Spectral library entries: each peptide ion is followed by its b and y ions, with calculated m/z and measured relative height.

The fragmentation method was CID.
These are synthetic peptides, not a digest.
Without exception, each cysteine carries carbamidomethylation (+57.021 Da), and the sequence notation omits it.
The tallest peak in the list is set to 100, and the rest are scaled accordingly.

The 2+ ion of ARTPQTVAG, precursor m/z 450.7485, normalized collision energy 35
147.076	6	y_2
246.145	1	y_3
347.193	2	y_4
377.714	30	b_7²⁺
413.233	100	b_8²⁺
554.305	3	b_5
655.352	3	b_6
673.352	2	y_7
754.421	23	b_7

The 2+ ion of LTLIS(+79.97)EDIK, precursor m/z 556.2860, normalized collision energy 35
215.139	28	b_2
260.197	30	y_2
328.223	14	b_3
336.136	7	y_5²⁺
375.224	12	y_3
392.678	5	y_6²⁺
441.307	22	b_4
449.220	46	y_7²⁺
499.744	100	y_8²⁺
504.266	19	y_4
608.305	5	b_5
671.265	41	y_5
737.348	3	b_6
784.349	25	y_6
852.375	31	b_7
897.433	58	y_7
965.459	17	b_8
998.481	10	y_8

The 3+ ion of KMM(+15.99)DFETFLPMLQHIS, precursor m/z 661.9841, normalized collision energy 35
219.134	1	y_2
242.629	1	y_4²⁺
356.193	6	y_3
413.218	56	y_7²⁺
450.186	2	b_7²⁺
469.760	13	y_8²⁺
484.251	8	y_4
522.205	3	b_4
523.720	19	b_8²⁺
543.294	1	y_9²⁺
580.262	96	b_9²⁺
593.818	4	y_10²⁺
597.336	10	y_5
628.788	8	b_10²⁺
669.273	1	b_5
694.308	6	b_11²⁺
728.376	4	y_6
750.850	15	b_12²⁺
798.316	3	b_6
814.880	17	b_13²⁺
825.429	100	y_7
862.905	7	y_14²⁺
883.409	38	b_14²⁺
899.364	3	b_7
928.425	4	y_15²⁺
938.513	6	y_8
939.951	23	b_15²⁺
1046.432	19	b_8
1159.516	23	b_9

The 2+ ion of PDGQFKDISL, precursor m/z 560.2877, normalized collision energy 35
213.087	34	b_2
219.134	58	y_2
270.108	9	b_3
288.174	1	y_5²⁺
332.218	6	y_3
394.682	12	b_7²⁺
398.167	28	b_4
425.737	2	y_7²⁺
447.245	7	y_4
451.224	26	b_8²⁺
454.248	2	y_8²⁺
494.740	73	b_9²⁺
511.761	7	y_9²⁺
545.235	38	b_5
575.340	27	y_5
673.330	23	b_6
722.408	36	y_6
788.357	22	b_7
850.467	3	y_7
901.441	100	b_8
907.488	55	y_8
988.473	24	b_9
1022.515	23	y_9